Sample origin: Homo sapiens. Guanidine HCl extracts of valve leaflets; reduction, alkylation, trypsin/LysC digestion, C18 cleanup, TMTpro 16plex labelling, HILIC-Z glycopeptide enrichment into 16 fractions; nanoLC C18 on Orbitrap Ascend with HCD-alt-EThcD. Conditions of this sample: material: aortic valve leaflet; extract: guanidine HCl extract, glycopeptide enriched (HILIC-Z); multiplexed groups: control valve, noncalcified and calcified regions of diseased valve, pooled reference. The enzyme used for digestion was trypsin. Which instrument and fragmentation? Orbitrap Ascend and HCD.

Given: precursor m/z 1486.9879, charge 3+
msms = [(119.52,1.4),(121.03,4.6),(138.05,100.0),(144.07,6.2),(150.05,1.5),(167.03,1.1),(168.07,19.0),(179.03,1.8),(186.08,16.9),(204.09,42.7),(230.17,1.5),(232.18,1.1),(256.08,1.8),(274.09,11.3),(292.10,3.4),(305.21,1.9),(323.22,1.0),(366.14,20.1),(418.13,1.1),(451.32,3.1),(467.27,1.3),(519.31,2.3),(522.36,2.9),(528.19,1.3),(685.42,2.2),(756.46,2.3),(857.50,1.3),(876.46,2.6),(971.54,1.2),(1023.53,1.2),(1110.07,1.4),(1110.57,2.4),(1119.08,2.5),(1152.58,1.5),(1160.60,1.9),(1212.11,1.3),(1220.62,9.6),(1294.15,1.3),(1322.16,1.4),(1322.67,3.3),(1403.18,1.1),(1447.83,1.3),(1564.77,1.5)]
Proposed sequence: (+304.21)-VDLEDFENNTAYAK(+304.21) plus an N-glycan near 2222 Da; its composition is open
ID confidence: 0.90
Precursor neutral mass: 4457.942 Da
Peaks accounted for: HexNAc fragment 138.05; HexNAc fragment 144.07; HexNAc-2H2O 168.07; HexNAc-H2O 186.08; HexNAc 204.09; NeuAc-H2O 274.09; NeuAc 292.10; intact tag 305.21; HexHexNAc 366.14; y1 451.32; b2 519.31; y2 522.36; Hex2HexNAc 528.19; y3 685.42; y4 756.46; y5 857.50; b5 876.46; y6 971.54; b6 1023.53; Y0^2 1119.08; Y1^2 1220.62; Y2^2 1322.16; Y2^2 isotope 1322.67; Y3^2 1403.18